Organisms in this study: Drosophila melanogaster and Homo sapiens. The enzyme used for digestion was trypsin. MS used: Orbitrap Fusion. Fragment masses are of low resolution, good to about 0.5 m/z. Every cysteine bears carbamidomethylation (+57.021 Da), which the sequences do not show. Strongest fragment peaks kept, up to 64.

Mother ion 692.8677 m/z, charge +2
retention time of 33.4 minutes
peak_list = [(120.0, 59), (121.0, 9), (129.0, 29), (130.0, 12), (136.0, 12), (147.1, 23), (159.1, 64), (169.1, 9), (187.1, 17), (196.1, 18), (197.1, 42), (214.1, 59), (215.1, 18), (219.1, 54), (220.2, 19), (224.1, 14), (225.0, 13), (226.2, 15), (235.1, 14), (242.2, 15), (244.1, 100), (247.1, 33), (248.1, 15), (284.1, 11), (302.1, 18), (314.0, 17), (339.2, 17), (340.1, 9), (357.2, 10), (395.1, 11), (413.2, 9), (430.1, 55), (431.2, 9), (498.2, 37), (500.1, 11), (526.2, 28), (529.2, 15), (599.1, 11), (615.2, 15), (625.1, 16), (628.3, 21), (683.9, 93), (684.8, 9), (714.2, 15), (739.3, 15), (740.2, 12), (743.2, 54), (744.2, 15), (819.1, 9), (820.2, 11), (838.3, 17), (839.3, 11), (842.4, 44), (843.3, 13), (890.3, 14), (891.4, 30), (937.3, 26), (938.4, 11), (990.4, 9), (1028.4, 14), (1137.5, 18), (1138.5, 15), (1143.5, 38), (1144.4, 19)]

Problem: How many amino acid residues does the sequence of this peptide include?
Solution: 11 residues long.

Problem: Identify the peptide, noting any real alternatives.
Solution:
* QIDWVDVVWPK - 0.99

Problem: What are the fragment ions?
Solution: y2 at 244.1, precursor-H2O^2 at 683.9, imm(W) at 159.1, a2 at 214.1, y3 at 430.1, y6 at 743.2, y7 at 842.4, y9 at 1143.5, y1-H2O at 129.0, b4-NH3 at 526.2, b8-H2O at 937.3, y1 at 147.1, y5 at 628.3, y9 13C at 1144.4, b3-H2O at 339.2, b7-H2O at 838.3, b5-NH3 at 625.1, y4 at 529.2, y2-H2O at 226.2, y6 13C at 744.2, b2 at 242.2, b6-H2O at 739.3, y8 at 1028.4, b2-H2O at 224.1, y7 13C at 843.3, b7-H2O 13C at 839.3, b8-H2O 13C at 938.4, b3 at 357.2, y3 13C at 431.2, y3-NH3 at 413.2